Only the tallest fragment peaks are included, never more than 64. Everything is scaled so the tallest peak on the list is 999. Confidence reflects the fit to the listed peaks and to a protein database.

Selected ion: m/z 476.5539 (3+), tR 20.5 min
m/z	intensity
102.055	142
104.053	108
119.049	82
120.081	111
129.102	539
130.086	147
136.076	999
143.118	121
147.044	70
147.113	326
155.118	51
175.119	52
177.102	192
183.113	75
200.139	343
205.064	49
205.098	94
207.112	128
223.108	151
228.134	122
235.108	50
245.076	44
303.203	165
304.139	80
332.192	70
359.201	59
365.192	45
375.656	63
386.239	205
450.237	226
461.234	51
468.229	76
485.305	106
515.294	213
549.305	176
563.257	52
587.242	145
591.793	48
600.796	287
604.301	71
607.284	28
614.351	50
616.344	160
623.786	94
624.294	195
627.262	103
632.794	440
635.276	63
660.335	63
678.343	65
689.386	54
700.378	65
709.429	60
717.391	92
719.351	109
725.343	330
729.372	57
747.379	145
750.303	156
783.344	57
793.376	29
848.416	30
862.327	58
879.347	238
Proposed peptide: YGREEDEVM(ox)GVK
Certainty: confident, 99%
Other candidates: nothing close
Theoretical neutral mass: 1426.6398 Da; Mass error: +0.0 ppm; Matched intensity: 55%; Bond coverage: 7 of 11; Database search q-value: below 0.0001; Source protein: Phosrestin-1 (A0A7M7GE38); Protein's organism: Nasonia vitripennis; Measured neutral mass: 1426.640 Da; Order not fixed by the main ion series: G2-E5, G10-V11
Fragment ions:
Imm-E 102.06
Imm-M 104.05
y1-H2O 129.10
y1-NH3 130.09
Imm-Y 136.08
y1 147.11
internal-M(ox)G 205.06
internal-ED 245.08
y3 303.20
b6++ 375.66
y4-CH4SO 386.24
y4 450.24
y5-CH4SO 485.31
y5 549.31
y11-CH4SO++ 600.80
a5 607.28
y6-CH4SO 614.35
y11-H2O++ 623.79
y11++ 632.79
b5 635.28
y6-H2O 660.34
y6 678.34
y7-CH4SO 729.37
b6 750.30
y7 793.38
b7-NH3 862.33
b7 879.35

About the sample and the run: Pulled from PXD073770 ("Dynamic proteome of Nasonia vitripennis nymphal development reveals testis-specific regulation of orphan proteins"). organism=Nasonia vitripennis. The proteins were cleaved with trypsin. Instrument: Q Exactive HF.